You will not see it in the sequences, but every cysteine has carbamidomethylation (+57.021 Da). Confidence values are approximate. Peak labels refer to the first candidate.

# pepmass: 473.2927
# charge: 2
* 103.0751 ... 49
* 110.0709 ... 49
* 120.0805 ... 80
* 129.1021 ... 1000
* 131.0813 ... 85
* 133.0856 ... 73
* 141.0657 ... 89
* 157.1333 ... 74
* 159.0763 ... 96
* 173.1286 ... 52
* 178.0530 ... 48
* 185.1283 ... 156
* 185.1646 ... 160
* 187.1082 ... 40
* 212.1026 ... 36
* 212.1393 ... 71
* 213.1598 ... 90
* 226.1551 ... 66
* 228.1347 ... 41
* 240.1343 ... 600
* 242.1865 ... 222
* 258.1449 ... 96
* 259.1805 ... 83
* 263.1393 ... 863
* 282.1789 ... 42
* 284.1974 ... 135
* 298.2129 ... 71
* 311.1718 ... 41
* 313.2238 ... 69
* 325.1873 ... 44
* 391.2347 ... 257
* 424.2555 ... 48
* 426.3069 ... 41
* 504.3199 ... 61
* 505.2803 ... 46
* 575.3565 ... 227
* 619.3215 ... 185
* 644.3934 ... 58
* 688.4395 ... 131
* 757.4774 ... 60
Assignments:
263.1393 y2
391.2347 y3
504.3199 y4
575.3565 y5
688.4395 y6
159.0763 b2
258.1449 b3
141.0657 b2-H2O
240.1343 b3-H2O
424.2555 b5-H2O
131.0813 a2
157.1333 int(LA-CO)
185.1283 int(LA)
185.1646 int(VL-CO)
213.1598 int(VL)
226.1551 int(KP)
242.1865 int(IK)
284.1974 int(VLA)
298.2129 int(LAI)
313.2238 int(AIK)
426.3069 int(LAIK)
120.0805 imm. F
Best hit: GTVLAIKPF
ID confidence: 99%
Lower-ranked matches: none
Modified residues: none
Elemental formula: C46H76N10O11
Calculated mass: 944.5695 Da
Error: +1.4 ppm
Explained intensity: 65%
Bond coverage: 6 of 8
Protein: Protein RRP5 homolog (Pdcd11, Q6NS46)
Protein's organism: Mus musculus

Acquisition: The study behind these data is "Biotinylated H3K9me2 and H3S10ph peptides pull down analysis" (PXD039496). The sample originates from Mus musculus. Experimental condition: strain: EGFP-SSC cell line; material: spermatogonial stem cell lysate; treatment: H3S10ph peptide bait; time: 48 h differentiation co-culture; extract: biotin-streptavidin peptide pull-down, on-bead digest. The peptides come from proteins digested with trypsin. Data were collected on Orbitrap Fusion Lumos. Processing: isotope clusters collapsed and converted to charge 1; other peaks left as measured.